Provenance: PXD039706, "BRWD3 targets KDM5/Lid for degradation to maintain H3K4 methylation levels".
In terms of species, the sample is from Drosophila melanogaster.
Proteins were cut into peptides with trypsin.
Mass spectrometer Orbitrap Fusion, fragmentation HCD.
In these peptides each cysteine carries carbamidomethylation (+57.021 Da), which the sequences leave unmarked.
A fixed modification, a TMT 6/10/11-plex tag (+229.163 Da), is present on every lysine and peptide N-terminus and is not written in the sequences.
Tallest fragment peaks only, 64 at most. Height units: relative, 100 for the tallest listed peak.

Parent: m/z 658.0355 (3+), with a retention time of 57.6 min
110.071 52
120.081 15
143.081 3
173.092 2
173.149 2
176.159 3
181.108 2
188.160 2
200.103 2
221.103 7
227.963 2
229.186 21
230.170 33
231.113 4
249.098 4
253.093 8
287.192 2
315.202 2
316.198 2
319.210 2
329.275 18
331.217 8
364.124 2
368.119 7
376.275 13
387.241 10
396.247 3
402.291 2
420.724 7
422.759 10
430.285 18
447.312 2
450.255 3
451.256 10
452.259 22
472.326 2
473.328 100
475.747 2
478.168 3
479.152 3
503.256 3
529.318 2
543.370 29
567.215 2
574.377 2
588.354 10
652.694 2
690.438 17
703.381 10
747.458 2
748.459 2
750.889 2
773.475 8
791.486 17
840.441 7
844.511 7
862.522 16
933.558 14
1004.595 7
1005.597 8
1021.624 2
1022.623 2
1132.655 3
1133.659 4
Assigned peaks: 376.28 = y1+ +K; 473.33 = y2+ +P; 588.35 = y3+ +D; 703.38 = y4+ +D; 840.44 = y5+ +H; 420.72 = y5++; 331.22 = b1+ +T; 430.29 = b2+ +V; 543.37 = b3+ +I; 690.44 = b4+ +F; 791.49 = b5+ +T; 862.52 = b6+ +A; 933.56 = b7+ +A; 1004.60 = b8+ +A; 1132.66 = b9+ +Q; 475.75 = y6-H2O++; 773.48 = b5-H2O+; 844.51 = b6-H2O+; 402.29 = a2+; 143.08 = internal AA; 173.09 = internal TA; 200.10 = internal AQ; 253.09 = internal HD; 368.12 = internal HDD; 110.07 = imm. H; 120.08 = imm. F; 230.17 = cleaved tag; 1005.60 = b8+ isotope; 1133.66 = b9+ isotope
Ranking:
* TVIFTAAAQHDDPK - near certain, 99%
Modifications: only the fixed ones
Formula: C83[13C]8H144N20[15N]2O26
Theoretical neutral mass: 1971.0831 Da
Share of listed intensity explained: 72%
Backbone bonds with an ion: 13 of 13
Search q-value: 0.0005
Species: Drosophila melanogaster
Measured neutral mass: 1971.085 Da
Residues whose order the peaks leave open: none